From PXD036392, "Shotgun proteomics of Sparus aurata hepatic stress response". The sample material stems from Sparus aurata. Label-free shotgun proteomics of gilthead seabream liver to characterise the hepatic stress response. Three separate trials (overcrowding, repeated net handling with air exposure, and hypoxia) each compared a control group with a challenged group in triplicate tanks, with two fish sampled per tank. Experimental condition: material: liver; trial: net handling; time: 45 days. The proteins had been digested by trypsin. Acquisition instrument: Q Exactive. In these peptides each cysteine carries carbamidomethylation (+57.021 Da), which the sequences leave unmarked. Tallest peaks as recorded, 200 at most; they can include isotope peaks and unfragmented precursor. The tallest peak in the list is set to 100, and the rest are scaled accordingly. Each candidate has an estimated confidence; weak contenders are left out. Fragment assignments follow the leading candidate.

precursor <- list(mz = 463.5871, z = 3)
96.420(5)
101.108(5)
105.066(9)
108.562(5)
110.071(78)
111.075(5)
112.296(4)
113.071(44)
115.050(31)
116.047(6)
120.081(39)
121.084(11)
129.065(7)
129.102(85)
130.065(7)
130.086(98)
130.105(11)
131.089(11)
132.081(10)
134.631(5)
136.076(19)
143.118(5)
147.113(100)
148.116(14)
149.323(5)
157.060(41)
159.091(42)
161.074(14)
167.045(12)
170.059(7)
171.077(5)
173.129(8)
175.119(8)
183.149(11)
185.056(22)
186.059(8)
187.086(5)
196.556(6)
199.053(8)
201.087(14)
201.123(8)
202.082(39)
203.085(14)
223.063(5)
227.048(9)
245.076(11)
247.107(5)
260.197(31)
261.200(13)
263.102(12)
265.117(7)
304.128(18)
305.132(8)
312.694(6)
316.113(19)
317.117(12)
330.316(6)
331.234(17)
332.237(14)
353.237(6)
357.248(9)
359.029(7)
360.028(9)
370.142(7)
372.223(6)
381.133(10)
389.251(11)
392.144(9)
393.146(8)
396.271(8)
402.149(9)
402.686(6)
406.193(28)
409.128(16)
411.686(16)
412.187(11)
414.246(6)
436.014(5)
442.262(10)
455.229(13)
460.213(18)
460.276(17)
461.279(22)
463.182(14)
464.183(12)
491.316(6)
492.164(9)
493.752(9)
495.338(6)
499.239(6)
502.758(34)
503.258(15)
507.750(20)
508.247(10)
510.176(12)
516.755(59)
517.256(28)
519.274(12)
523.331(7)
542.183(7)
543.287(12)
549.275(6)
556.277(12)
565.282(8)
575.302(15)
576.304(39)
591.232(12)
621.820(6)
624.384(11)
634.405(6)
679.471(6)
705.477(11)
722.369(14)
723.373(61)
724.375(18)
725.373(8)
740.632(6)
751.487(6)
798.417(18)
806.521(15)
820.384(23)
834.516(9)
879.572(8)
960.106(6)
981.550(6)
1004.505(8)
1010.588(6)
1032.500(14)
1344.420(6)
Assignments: 147.11 -> y1 +K, 260.20 -> y2 +L, 357.25 -> y3 +P, 879.57 -> y8, 409.13 -> b3 +CQ[Ammonia-loss]H, 510.18 -> b4 +T, 411.69 -> b7²⁺ +VGR, 460.21 -> b8²⁺ +P, 1032.50 -> b9 +L, 516.76 -> b9²⁺, 565.28 -> b10²⁺ +P, 621.82 -> b11²⁺ +L, 129.10 -> y1-H2O, 130.09 -> y1-NH3, 196.56 -> b3-NH3²⁺, 492.16 -> b4-H2O, 591.23 -> b5-H2O, 402.69 -> b7-H2O²⁺, 507.75 -> b9-H2O²⁺, 556.28 -> b10-H2O²⁺, 381.13 -> a3, 1004.51 -> a9, 414.25 -> int(TVGR), 101.11 -> imm(K), 110.07 -> imm(H), 111.08 -> imm(H) iso1, 130.11 -> y1-H2O iso1, 131.09 -> y1-NH3 iso1, 148.12 -> y1 iso1, 261.20 -> y2 iso1, 412.19 -> b7²⁺ iso1, 508.25 -> b9-H2O²⁺ iso1, 517.26 -> b9²⁺ iso1
Best hit: CQ[Ammonia-loss]HTVGRPLPLK (fair)